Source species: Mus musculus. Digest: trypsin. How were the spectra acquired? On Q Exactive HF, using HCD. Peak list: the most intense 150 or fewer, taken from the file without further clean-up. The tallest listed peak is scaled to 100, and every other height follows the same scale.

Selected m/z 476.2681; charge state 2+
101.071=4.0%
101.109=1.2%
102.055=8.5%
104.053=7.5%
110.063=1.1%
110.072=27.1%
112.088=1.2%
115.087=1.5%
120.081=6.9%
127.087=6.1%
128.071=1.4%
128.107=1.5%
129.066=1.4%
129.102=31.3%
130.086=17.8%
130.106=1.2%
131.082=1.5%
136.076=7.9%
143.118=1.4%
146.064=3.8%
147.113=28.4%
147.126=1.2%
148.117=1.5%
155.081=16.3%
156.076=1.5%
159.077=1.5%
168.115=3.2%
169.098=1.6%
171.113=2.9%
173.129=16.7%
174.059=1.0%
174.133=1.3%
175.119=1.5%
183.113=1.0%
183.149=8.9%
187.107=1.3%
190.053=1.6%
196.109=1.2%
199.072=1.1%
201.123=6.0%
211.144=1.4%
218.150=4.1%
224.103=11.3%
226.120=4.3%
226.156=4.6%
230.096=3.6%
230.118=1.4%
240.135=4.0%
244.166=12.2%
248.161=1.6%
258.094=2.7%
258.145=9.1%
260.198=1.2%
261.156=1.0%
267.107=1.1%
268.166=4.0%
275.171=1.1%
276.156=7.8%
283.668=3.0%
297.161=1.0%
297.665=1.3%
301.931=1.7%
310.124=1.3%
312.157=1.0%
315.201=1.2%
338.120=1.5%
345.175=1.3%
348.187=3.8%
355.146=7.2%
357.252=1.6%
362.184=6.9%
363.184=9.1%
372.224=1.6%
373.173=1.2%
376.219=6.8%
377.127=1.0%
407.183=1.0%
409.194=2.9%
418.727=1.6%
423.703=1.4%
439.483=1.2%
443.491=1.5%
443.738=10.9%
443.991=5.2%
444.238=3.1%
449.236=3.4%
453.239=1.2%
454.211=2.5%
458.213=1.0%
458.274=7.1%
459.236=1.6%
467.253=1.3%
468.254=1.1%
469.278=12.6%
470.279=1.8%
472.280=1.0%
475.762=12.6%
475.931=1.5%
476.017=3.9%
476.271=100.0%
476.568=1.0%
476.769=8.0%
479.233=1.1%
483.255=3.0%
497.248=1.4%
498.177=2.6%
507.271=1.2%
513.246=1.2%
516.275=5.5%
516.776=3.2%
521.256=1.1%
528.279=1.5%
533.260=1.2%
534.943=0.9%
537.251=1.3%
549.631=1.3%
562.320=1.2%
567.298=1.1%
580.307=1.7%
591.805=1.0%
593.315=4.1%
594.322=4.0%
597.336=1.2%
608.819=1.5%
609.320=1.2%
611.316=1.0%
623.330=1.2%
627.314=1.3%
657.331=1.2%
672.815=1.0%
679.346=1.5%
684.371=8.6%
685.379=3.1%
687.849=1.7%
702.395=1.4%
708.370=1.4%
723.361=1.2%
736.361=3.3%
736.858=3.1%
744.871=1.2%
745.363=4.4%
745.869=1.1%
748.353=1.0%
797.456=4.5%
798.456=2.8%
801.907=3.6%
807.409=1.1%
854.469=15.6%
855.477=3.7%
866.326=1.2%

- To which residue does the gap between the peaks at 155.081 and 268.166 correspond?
  That is a gap of 113.085, so it matches leucine or isoleucine (L/I) (residue mass 113.084).

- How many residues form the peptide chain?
  The peptide has 10 residues.

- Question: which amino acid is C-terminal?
  K = lysine.

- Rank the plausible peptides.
    PGLSQPGAPK [confident, 99%]

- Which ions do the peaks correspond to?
  147.113 -> y1 | 244.166 -> y2 | 315.201 -> y3 | 372.224 -> y4 | 469.278 -> y5 | 597.336 -> y6 | 684.371 -> y7 | 797.456 -> y8 | 854.469 -> y9 | 155.081 -> b2 | 268.166 -> b3 | 483.255 -> b5 | 580.307 -> b6 | 708.370 -> b8 | 129.102 -> y1-H2O | 130.086 -> y1-NH3 | 226.156 -> y2-H2O | 127.087 -> a2 | 226.120 -> internal PGA | 240.135 -> internal GLS-H2O | 258.145 -> internal GLS | 101.071 -> imm(Q) | 101.109 -> imm(K) | 130.106 -> y1-H2O M+1 | 148.117 -> y1 M+1 | 470.279 -> y5 M+1 | 685.379 -> y7 M+1 | 798.456 -> y8 M+1 | 855.477 -> y9 M+1